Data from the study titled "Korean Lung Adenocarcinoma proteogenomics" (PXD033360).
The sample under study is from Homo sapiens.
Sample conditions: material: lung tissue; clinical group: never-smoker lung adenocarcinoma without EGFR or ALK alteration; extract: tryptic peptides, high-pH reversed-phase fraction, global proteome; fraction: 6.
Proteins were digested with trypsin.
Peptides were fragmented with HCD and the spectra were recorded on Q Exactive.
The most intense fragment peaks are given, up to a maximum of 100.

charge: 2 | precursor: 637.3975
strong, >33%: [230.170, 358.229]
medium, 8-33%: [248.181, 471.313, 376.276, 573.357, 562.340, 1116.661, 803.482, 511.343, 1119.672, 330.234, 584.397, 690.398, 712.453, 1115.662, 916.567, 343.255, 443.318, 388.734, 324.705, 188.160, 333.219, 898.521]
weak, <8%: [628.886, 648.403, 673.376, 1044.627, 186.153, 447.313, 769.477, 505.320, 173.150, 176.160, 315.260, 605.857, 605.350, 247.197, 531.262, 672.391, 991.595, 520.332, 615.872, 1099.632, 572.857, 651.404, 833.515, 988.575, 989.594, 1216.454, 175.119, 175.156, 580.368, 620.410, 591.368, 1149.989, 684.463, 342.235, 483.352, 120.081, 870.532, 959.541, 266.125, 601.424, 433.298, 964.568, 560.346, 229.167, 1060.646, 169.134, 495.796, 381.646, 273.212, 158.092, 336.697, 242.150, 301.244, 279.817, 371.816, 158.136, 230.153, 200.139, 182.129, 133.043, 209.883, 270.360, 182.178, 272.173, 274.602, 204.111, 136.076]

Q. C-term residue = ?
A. It is lysine (K).

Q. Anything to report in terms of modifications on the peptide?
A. Yes, record a TMT 6/10/11-plex tag on the N-terminus and a TMT 6/10/11-plex tag on K7.

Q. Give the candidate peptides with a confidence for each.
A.
- [+229.1629]-QILQGEK[+229.1629] (99%)

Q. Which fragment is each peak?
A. 376.276 -> y_1, 505.320 -> y_2, 562.340 -> y_3, 690.398 -> y_4, 803.482 -> y_5, 916.567 -> y_6, 358.229 -> b_1, 471.313 -> b_2, 584.397 -> b_3, 712.453 -> b_4, 769.477 -> b_5, 898.521 -> b_6, 672.391 -> y_4-H2O, 673.376 -> y_4-NH3, 336.697 -> y_4-H2O(2+), 330.234 -> a_1, 443.318 -> a_2, 684.463 -> a_4, 628.886 -> p-NH3(2+), 242.150 -> internal-LQ, 230.170 -> intact tag

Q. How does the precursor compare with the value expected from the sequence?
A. The theoretical value, m/z 637.3976, yields a relative error of -0.2 ppm.

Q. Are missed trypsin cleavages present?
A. Zero missed sites.